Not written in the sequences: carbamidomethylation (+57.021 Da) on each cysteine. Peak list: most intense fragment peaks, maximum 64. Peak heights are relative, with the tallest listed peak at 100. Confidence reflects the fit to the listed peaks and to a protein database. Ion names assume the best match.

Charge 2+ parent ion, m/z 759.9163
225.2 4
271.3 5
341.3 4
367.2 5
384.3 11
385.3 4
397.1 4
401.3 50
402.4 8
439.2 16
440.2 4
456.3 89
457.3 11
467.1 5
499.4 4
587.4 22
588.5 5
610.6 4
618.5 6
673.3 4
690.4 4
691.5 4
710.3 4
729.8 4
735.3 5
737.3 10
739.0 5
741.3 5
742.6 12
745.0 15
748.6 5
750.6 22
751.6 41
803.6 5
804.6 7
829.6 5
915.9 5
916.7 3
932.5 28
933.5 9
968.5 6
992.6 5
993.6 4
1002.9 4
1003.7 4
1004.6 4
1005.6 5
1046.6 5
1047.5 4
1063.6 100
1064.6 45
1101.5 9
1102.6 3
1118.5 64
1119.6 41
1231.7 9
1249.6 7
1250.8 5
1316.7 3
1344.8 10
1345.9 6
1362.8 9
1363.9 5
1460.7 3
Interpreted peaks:
401.3,y3 +ILR
587.4,y5 +AD
829.6,y7 +LE
992.6,y8 +Y
1063.6,y9 +A
1249.6,y11 +AD
1362.8,y12 +I
341.3,b3 +RIA
456.3,b4 +D
690.4,b6 +AY
932.5,b8 +LE
1118.5,b10 +AD
1231.7,b11 +I
1344.8,b12 +L
271.3,y2-17
384.3,y3-17
1046.6,y9-17
439.2,b4-17
1101.5,b10-17
1316.7,a12
750.6,parent-18^2
402.4,y3 iso1
440.2,b4-17 iso1
457.3,b4 iso1
588.5,y5 iso1
933.5,b8 iso1
993.6,y8 iso1
1047.5,y9-17 iso1
1064.6,y9 iso1
1102.6,b10-17 iso1
1119.6,b10 iso1
1345.9,b12 iso1
1363.9,y12 iso1
Call: RIADAYLEADILR (99%)
Intensity explained: 76%
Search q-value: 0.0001
From protein: RESC1/2 CYTH-like domain-containing protein (28H13.250, Q586X1)
Species: Trypanosoma brucei
Observed mass: 1517.818 Da
Residues whose order the peaks leave open: L7-E8, A9-D10

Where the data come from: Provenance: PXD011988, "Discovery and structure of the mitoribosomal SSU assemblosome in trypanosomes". The sample was sourced from Trypanosoma brucei brucei TREU927. The sample: strain: TREU927; material: affinity-purified mitoribosomal small subunit assembly intermediate. Enzyme: trypsin. Instrument = LTQ Orbitrap Elite. Fragment tolerance: 0.5 m/z.